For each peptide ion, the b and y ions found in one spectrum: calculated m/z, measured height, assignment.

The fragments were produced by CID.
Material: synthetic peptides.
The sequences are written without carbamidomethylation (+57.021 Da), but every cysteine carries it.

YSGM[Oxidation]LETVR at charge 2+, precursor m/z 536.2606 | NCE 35
<peaks>
mz[175.12]=70 [y1]
mz[251.10]=240 [b2]
mz[274.19]=110 [y2]
mz[308.12]=20 [b3]
mz[375.24]=320 [y3]
mz[382.70]=50 [y6++]
mz[411.21]=120 [y7++]
mz[455.16]=380 [b4]
mz[504.28]=999 [y4]
mz[568.24]=90 [b5]
mz[617.36]=460 [y5]
mz[697.29]=100 [b6]
mz[764.40]=130 [y6]
mz[798.33]=30 [b7]
mz[821.42]=909 [y7]
mz[897.40]=50 [b8]
mz[908.45]=250 [y8]
</peaks>

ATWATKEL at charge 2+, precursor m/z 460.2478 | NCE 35
<peaks>
mz[132.10]=20 [y1]
mz[173.09]=170 [b2]
mz[261.14]=80 [y2]
mz[330.18]=10 [b6++]
mz[359.17]=120 [b3]
mz[374.21]=999 [y6++]
mz[389.24]=180 [y3]
mz[394.70]=90 [b7++]
mz[424.73]=130 [y7++]
mz[430.21]=230 [b4]
mz[490.29]=280 [y4]
mz[531.26]=110 [b5]
mz[561.32]=370 [y5]
mz[659.35]=150 [b6]
mz[747.40]=529 [y6]
mz[788.39]=410 [b7]
</peaks>

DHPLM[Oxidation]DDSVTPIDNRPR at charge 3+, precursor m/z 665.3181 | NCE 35
<peaks>
mz[253.09]=140 [b2]
mz[272.17]=70 [y2]
mz[434.24]=20 [y7++]
mz[484.77]=10 [y8++]
mz[542.32]=40 [y4]
mz[577.82]=100 [y10++]
mz[612.76]=10 [b11++]
mz[635.33]=60 [y11++]
mz[657.34]=30 [y5]
mz[692.84]=20 [y12++]
mz[725.29]=10 [b6]
mz[766.36]=50 [y13++]
mz[770.43]=10 [y6]
mz[822.90]=30 [y14++]
mz[840.32]=80 [b7]
mz[871.43]=999 [y15++]
</peaks>

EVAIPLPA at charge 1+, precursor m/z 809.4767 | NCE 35
<peaks>
mz[300.19]=40 [y3]
mz[397.24]=999 [y4]
mz[413.24]=140 [b4]
mz[510.33]=240 [y5]
mz[581.37]=40 [y6]
mz[623.38]=719 [b6]
mz[720.43]=30 [b7]
</peaks>

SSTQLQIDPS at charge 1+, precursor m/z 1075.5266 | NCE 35
<peaks>
mz[404.18]=10 [b4]
mz[517.26]=90 [b5]
mz[559.27]=50 [y5]
mz[645.32]=150 [b6]
mz[672.36]=50 [y6]
mz[758.40]=579 [b7]
mz[800.41]=20 [y7]
mz[873.43]=999 [b8]
mz[901.46]=20 [y8]
mz[970.48]=20 [b9]
</peaks>

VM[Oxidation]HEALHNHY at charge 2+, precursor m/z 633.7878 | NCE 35
<peaks>
mz[247.11]=60 [b2]
mz[319.14]=160 [y2]
mz[377.69]=20 [y6++]
mz[384.17]=60 [b3]
mz[417.70]=10 [b7++]
mz[433.18]=130 [y3]
mz[442.21]=30 [y7++]
mz[510.74]=999 [y8++]
mz[513.21]=190 [b4]
mz[543.25]=869 [b9++]
mz[570.24]=280 [y4]
mz[584.25]=470 [b5]
mz[683.33]=150 [y5]
mz[697.33]=270 [b6]
mz[754.36]=230 [y6]
mz[834.39]=210 [b7]
mz[883.41]=170 [y7]
mz[948.44]=160 [b8]
mz[1020.46]=500 [y8]
</peaks>

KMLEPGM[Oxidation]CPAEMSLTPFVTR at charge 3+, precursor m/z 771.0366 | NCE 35
<peaks>
mz[310.18]=42 [y5++]
mz[373.23]=64 [b3]
mz[375.24]=42 [y3]
mz[402.19]=21 [b7++]
mz[502.27]=298 [b4]
mz[522.30]=42 [y4]
mz[526.28]=64 [y9++]
mz[530.73]=42 [b9++]
mz[566.25]=106 [b10++]
mz[590.81]=42 [y10++]
mz[599.32]=106 [b5]
mz[619.36]=786 [y5]
mz[626.32]=64 [y11++]
mz[630.77]=191 [b11++]
mz[656.34]=85 [b6]
mz[674.85]=213 [y12++]
mz[696.29]=425 [b12++]
mz[720.40]=786 [y6]
mz[739.81]=489 [b13++]
mz[754.87]=191 [y13++]
mz[796.35]=404 [b14++]
mz[803.38]=85 [b7]
mz[828.38]=42 [y14++]
mz[833.49]=276 [y7]
mz[846.88]=999 [b15++]
mz[895.40]=106 [b16++]
mz[905.42]=638 [y16++]
mz[920.52]=361 [y8]
mz[963.41]=128 [b8]
mz[968.94]=42 [b17++]
mz[969.94]=106 [y17++]
mz[1018.47]=149 [b18++]
mz[1026.48]=42 [y18++]
mz[1051.56]=149 [y9]
mz[1069.00]=21 [b19++]
mz[1092.00]=64 [y19++]
mz[1131.50]=21 [b10]
mz[1180.60]=42 [y10]
mz[1251.64]=21 [y11]
mz[1260.54]=42 [b11]
</peaks>

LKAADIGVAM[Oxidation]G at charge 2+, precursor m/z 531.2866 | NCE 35
<peaks>
mz[223.07]=240 [y2]
mz[242.19]=110 [b2]
mz[294.11]=430 [y3]
mz[313.22]=30 [b3]
mz[384.26]=170 [b4]
mz[384.73]=80 [b8++]
mz[393.18]=80 [y4]
mz[420.25]=60 [b9++]
mz[450.20]=589 [y5]
mz[474.74]=240 [y10++]
mz[493.77]=999 [b10++]
mz[499.29]=989 [b5]
mz[563.29]=280 [y6]
mz[612.37]=809 [b6]
mz[669.39]=90 [b7]
mz[678.31]=210 [y7]
mz[749.35]=40 [y8]
mz[768.46]=709 [b8]
mz[820.39]=270 [y9]
mz[839.50]=480 [b9]
mz[948.48]=30 [y10]
</peaks>

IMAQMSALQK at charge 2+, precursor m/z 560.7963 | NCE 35
<peaks>
mz[245.13]=230 [b2]
mz[275.17]=30 [y2]
mz[316.17]=80 [b3]
mz[388.26]=50 [y3]
mz[403.22]=20 [y7++]
mz[438.73]=110 [y8++]
mz[444.23]=80 [b4]
mz[459.29]=110 [y4]
mz[504.25]=90 [y9++]
mz[546.32]=260 [y5]
mz[575.27]=60 [b5]
mz[662.30]=30 [b6]
mz[677.37]=310 [y6]
mz[733.34]=30 [b7]
mz[805.42]=200 [y7]
mz[846.42]=50 [b8]
mz[876.46]=999 [y8]
mz[974.48]=140 [b9]
mz[1007.50]=60 [y9]
</peaks>

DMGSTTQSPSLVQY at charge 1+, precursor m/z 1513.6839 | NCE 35
<peaks>
mz[593.22]=10 [b6]
mz[706.38]=889 [y6]
mz[721.28]=50 [b7]
mz[793.41]=529 [y7]
mz[808.31]=130 [b8]
mz[905.37]=20 [b9]
mz[921.47]=110 [y8]
mz[992.40]=50 [b10]
mz[1022.52]=110 [y9]
mz[1105.48]=390 [b11]
mz[1123.56]=70 [y10]
mz[1204.55]=999 [b12]
mz[1210.59]=30 [y11]
mz[1267.62]=150 [y12]
mz[1332.61]=519 [b13]
mz[1398.66]=30 [y13]
</peaks>

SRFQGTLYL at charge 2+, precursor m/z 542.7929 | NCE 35
<peaks>
mz[244.14]=30 [b2]
mz[295.17]=350 [y2]
mz[391.21]=20 [b3]
mz[395.71]=40 [b7++]
mz[408.25]=60 [y3]
mz[477.25]=999 [b8++]
mz[509.30]=20 [y4]
mz[519.27]=150 [b4]
mz[566.32]=40 [y5]
mz[576.29]=20 [b5]
mz[677.34]=120 [b6]
mz[694.38]=20 [y6]
mz[790.42]=599 [b7]
mz[841.45]=50 [y7]
mz[953.48]=190 [b8]
</peaks>

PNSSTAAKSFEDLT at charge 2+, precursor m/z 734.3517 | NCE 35
<peaks>
mz[212.10]=20 [b2]
mz[233.15]=20 [y2]
mz[299.14]=40 [b3]
mz[386.17]=30 [b4]
mz[422.71]=10 [b9++]
mz[455.73]=10 [y8++]
mz[477.22]=20 [y4]
mz[487.21]=40 [b5]
mz[491.25]=30 [y9++]
mz[496.25]=30 [b10++]
mz[541.77]=20 [y10++]
mz[558.25]=50 [b6]
mz[560.77]=70 [b11++]
mz[585.29]=30 [y11++]
mz[618.28]=290 [b12++]
mz[624.29]=120 [y5]
mz[628.80]=60 [y12++]
mz[629.29]=120 [b7]
mz[674.82]=999 [b13++]
mz[685.83]=60 [y13++]
mz[711.32]=170 [y6]
mz[757.38]=100 [b8]
mz[839.41]=110 [y7]
mz[844.42]=50 [b9]
mz[910.45]=110 [y8]
mz[981.49]=50 [y9]
mz[991.48]=60 [b10]
mz[1082.54]=30 [y10]
mz[1120.53]=70 [b11]
mz[1169.57]=40 [y11]
mz[1235.55]=80 [b12]
mz[1256.60]=60 [y12]
mz[1370.64]=10 [y13]
</peaks>

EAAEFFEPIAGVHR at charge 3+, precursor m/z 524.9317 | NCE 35
<peaks>
mz[201.09]=70 [b2]
mz[375.22]=80 [y7++]
mz[439.75]=90 [y8++]
mz[468.27]=10 [y4]
mz[513.28]=480 [y9++]
mz[586.81]=999 [y10++]
mz[651.34]=70 [y11++]
mz[652.39]=80 [y6]
mz[686.85]=130 [y12++]
mz[749.44]=20 [y7]
</peaks>

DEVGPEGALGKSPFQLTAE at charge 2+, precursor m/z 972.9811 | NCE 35
<peaks>
mz[320.15]=44 [y3]
mz[344.15]=15 [b3]
mz[401.17]=15 [b4]
mz[433.23]=118 [y4]
mz[498.22]=15 [b5]
mz[527.26]=29 [b11++]
mz[561.29]=88 [y5]
mz[570.78]=29 [b12++]
mz[627.26]=59 [b6]
mz[631.34]=15 [y12++]
mz[659.85]=29 [y13++]
mz[684.28]=59 [b7]
mz[708.36]=29 [y6]
mz[755.32]=206 [b8]
mz[756.87]=162 [b15++]
mz[772.90]=206 [y15++]
mz[801.41]=514 [y16++]
mz[805.41]=573 [y7]
mz[813.41]=676 [b16++]
mz[850.95]=382 [y17++]
mz[863.94]=999 [b17++]
mz[868.40]=588 [b9]
mz[892.44]=500 [y8]
mz[899.45]=999 [b18++]
mz[915.47]=176 [y18++]
mz[925.43]=220 [b10]
mz[1020.54]=206 [y9]
mz[1053.52]=323 [b11]
mz[1077.56]=705 [y10]
mz[1140.55]=485 [b12]
mz[1190.64]=279 [y11]
mz[1237.61]=29 [b13]
mz[1261.68]=73 [y12]
mz[1318.70]=103 [y13]
mz[1384.67]=206 [b14]
mz[1512.73]=235 [b15]
mz[1544.80]=29 [y15]
mz[1601.82]=29 [y16]
mz[1625.82]=162 [b16]
</peaks>